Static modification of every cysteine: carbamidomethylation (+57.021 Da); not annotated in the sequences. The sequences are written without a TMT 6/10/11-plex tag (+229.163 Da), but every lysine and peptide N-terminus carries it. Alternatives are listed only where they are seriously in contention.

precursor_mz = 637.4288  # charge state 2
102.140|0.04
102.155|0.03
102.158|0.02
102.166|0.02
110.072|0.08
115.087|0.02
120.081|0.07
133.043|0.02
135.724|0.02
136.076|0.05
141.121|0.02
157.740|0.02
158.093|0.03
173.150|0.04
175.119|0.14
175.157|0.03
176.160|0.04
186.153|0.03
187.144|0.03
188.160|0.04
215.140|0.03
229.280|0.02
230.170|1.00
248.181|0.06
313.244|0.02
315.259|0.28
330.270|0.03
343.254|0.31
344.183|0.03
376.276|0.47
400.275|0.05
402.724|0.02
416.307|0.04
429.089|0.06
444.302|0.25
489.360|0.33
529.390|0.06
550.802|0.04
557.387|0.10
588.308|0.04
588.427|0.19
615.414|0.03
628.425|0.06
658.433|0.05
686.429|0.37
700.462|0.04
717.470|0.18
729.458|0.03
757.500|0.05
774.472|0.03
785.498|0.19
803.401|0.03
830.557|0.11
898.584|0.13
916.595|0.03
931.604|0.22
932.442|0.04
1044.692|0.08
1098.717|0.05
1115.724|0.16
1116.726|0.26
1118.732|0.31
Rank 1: LTLEVLK 99%
Molecular formula: C54[13C]8H110N10[15N]2O15
Precursor mass error: +0.6 ppm
Backbone bonds with an ion: 6 of 6
Stretches of unproven order: none
Ion assignments: 376.276 (y1), 489.360 (y2), 588.427 (y3), 717.470 (y4), 830.557 (y5), 931.604 (y6), 343.254 (b1), 444.302 (b2), 557.387 (b3), 686.429 (b4), 785.498 (b5), 898.584 (b6), 315.259 (a1), 416.307 (a2), 529.390 (a3), 658.433 (a4), 757.500 (a5), 628.425 (precursor-H2O^2), 187.144 (TL-CO internal), 215.140 (TL internal), 344.183 (TLE internal), 230.170 (tag ion)

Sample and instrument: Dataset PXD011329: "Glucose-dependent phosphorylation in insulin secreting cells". Organism of origin: Rattus norvegicus. Sample details: strain: INS-1E; material: cell lysate; medium: Krebs-Ringer bicarbonate HEPES buffer; multiplexed conditions: high glucose 16.7 mM and low glucose 2.5 mM at 5, 30 and 60 min. Digestion enzyme: trypsin. Spectrometer: LTQ Orbitrap Elite.